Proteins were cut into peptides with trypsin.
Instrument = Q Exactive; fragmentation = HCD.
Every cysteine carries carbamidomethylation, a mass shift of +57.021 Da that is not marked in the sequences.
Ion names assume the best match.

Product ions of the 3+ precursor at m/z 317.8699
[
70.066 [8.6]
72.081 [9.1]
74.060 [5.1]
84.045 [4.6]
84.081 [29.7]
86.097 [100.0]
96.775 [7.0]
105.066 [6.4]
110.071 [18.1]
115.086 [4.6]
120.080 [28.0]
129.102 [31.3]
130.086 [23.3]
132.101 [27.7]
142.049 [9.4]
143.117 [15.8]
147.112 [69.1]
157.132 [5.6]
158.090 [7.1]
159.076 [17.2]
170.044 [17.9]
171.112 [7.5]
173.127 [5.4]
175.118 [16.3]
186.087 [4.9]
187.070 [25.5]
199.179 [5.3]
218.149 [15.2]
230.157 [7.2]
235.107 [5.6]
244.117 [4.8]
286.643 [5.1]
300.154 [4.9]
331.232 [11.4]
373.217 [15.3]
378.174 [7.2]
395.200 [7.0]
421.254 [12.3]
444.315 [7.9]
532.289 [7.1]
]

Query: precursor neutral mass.
950.588 Da, obtained as 3 × (m/z − 1.00728).

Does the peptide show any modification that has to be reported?
None.

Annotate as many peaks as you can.
147.11 y1, 74.06 y1 2+, 218.15 y2, 331.23 y3, 444.32 y4, 395.20 b3, 129.10 y1-H2O, 130.09 y1-NH3, 378.17 b3-NH3, 84.05 E-H2O immonium, 84.08 K-NH3 immonium, 86.10 L/I immonium, 110.07 H immonium

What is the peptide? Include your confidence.
KEHILLAK
Assignment confidence: secure

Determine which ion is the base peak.
Ion L/I immonium is the peak at m/z 86.097: the immonium ion of leucine or isoleucine.

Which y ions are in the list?
y1, y2, y3 and y4.

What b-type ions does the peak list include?
b3.

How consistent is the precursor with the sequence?
The calculated value is m/z 317.8710, and the resulting error is -3.6 ppm.